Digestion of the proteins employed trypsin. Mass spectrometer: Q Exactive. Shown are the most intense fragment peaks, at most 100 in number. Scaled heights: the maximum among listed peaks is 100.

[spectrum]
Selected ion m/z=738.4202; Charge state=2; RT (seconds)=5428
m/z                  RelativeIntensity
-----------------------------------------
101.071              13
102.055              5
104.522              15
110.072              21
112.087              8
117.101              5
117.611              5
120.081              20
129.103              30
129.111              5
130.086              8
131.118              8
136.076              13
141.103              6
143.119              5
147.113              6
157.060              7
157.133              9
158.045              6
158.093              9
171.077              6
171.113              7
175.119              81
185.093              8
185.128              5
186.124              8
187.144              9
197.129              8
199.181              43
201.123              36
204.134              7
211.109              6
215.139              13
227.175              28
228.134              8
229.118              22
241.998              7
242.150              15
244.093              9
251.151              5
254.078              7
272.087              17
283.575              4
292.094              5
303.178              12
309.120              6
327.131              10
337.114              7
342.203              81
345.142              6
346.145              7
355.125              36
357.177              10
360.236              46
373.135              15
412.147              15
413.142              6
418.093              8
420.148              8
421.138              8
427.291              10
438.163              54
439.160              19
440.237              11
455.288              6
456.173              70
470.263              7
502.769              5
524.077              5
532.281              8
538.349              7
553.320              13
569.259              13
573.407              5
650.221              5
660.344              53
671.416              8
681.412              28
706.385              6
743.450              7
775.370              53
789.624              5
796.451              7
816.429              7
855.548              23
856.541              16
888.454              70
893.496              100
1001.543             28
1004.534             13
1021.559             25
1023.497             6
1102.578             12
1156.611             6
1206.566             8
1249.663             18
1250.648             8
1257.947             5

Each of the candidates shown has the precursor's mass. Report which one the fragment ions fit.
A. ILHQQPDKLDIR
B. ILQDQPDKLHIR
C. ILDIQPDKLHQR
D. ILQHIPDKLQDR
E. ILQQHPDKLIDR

Pick C, ILDIQPDKLHQR.

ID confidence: almost certain, 99%
Labelled peaks: 101.071 is Imm-Q | 110.072 is Imm-H | 112.087 is Imm-R-NH3 | 158.093 is y1-NH3 | 175.119 is y1 | 199.181 is a2 | 227.175 is b2 | 303.178 is y2 | 342.203 is b3 | 357.177 is internal DIQ | 427.291 is a4 | 440.237 is y3 | 455.288 is b4 | 470.263 is internal LDIQ | 502.769 is y8-NH3(2+) | 553.320 is y4 | 681.412 is y5 | 796.451 is y6 | 893.496 is y7 | 1004.534 is y8-NH3 | 1021.559 is y8 | 1249.663 is y10